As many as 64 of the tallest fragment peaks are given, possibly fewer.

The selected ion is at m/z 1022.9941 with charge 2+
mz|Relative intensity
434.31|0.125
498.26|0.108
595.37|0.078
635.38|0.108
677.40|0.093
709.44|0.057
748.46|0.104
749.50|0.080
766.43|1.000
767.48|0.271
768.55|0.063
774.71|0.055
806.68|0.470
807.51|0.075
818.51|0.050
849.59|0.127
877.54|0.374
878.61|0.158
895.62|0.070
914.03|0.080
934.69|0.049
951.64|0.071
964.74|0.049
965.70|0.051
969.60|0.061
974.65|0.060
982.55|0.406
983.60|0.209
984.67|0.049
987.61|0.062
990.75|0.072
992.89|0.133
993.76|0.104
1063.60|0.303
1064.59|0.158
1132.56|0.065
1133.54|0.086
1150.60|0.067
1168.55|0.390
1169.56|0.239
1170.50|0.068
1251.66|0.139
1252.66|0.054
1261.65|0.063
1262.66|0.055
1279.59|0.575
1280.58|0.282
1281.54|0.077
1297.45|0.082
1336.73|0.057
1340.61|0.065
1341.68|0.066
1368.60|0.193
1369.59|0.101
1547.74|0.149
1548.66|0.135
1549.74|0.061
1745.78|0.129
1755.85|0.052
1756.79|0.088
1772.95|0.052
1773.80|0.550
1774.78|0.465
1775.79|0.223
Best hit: (+304.21)-ESRAEGESEGPNPEPR
Confidence in the match: 99%
Modified residues: an iTRAQ 8-plex tag on the N-terminus
Monoisotopic mass: 2043.9764 Da
Mass error: -1.4 ppm
Explained intensity: 76%
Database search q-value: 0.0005
From protein: Serine and arginine rich splicing factor 4 (Srsf4, G3V798)
Residues: 420-435
Measured neutral mass: 2043.974 Da
Residues the ladder does not order: S2-R3, P11-N12, P13-E14, P15-R16
Peak identities: [(434.31, "b1"), (498.26, "y4"), (595.37, "y5-NH3"), (677.40, "b3"), (709.44, "y6"), (748.46, "b4"), (766.43, "y7"), (767.48, "y7 13C"), (806.68, "y15^2"), (849.59, "a5"), (877.54, "b5"), (878.61, "b5 13C"), (934.69, "b6"), (982.55, "y9"), (983.60, "y9 13C"), (1063.60, "b7"), (1064.59, "b7 13C"), (1132.56, "b8-H2O"), (1133.54, "b8-NH3"), (1150.60, "b8"), (1168.55, "y11"), (1169.56, "y11 13C"), (1251.66, "a9"), (1261.65, "b9-H2O"), (1279.59, "b9"), (1297.45, "y12"), (1336.73, "b10"), (1368.60, "y13"), (1369.59, "y13 13C"), (1547.74, "b12"), (1548.66, "b12 13C"), (1755.85, "b14-H2O"), (1756.79, "b14-NH3"), (1773.80, "b14"), (1774.78, "b14 13C")]

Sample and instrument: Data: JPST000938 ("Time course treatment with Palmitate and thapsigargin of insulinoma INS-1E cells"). The sample is from Rattus rattus. Recorded for this sample: material: INS-1E insulinoma cells; strain: INS-1E. Protease for the digest: trypsin. The peptide ions were fragmented by CID; the mass spectrometer was LTQ Orbitrap Velos. Fragment m/z values are accurate only to about 0.5.